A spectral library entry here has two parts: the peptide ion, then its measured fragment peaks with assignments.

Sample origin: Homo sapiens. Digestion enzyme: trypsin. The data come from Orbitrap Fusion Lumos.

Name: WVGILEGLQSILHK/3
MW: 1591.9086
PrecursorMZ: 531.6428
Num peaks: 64
133.085 14
136.075 91
143.117 29
147.112 14 y1
157.133 15
159.091 56 imm. W
170.059 27
171.112 19
175.119 9
178.190 9
185.128 8
186.127 21
187.086 15
215.137 11
233.128 46
241.132 44
243.133 15
249.159 10
251.151 8
253.093 11
255.143 9
256.165 13
258.159 100 a2
261.123 31
266.162 9 y2-18
270.181 9 int VGI
284.171 29 y2
284.200 11
286.154 10 b2
287.175 10
326.150 11
374.206 24
381.213 9
397.255 22 y3
439.239 9
445.242 14
488.288 11
503.791 9 y9-18^2+
510.339 9 y4
512.795 11 y9^2+
516.280 39
518.270 29
569.332 25 y10^2+
597.371 43 y5
600.275 9
615.352 24
633.299 18
654.389 10 y12^2+
703.920 8 y13^2+
707.417 8 y6-18
708.403 24 y6-17
725.428 42 y6
738.381 15
746.381 32
747.339 9
811.449 10
817.419 45
895.532 62 y8
980.479 41
1024.575 39 y9
1079.557 19
1137.660 16 y10
1150.600 11
1221.637 10
Certainty: 99%